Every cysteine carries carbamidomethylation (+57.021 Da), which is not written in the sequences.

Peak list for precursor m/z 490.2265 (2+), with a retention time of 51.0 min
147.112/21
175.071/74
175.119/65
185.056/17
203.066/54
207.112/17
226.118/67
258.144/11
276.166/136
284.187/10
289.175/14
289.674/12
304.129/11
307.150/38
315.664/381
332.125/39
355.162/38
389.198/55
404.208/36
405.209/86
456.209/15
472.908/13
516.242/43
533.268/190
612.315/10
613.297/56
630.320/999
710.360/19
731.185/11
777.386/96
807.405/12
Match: DSFPQETR
Estimated probability: 99%
Other possibilities: -
Molecular formula: C41H62N12O16 | Precursor error: -2.3 ppm | Share of listed intensity explained: 93% | Cleavages seen: 6 of 7 | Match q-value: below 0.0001 | Species: Bdellovibrio bacteriovorus
Fragment ions:
- a2, 175.071
- y1, 175.119
- b2-18, 185.056
- b2, 203.066
- internal PQ, 226.118
- y2, 276.166
- y5-17^2, 307.150
- y5^2, 315.664
- b3-18, 332.125
- internal PQE, 355.162
- y6^2, 389.198
- y3, 405.209
- internal PQET, 456.209
- y4-17, 516.242
- y4, 533.268
- y5-18, 612.315
- y5-17, 613.297
- y5, 630.320
- y6, 777.386

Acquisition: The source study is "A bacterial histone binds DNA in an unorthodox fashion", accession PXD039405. Sample details: organism: Bdellovibrio bacteriovorus; material: cells; extract: whole cell extract; method: Q Exactive, HCD, 120 min gradient. The digestion used trypsin. MS/MS fragmentation: HCD.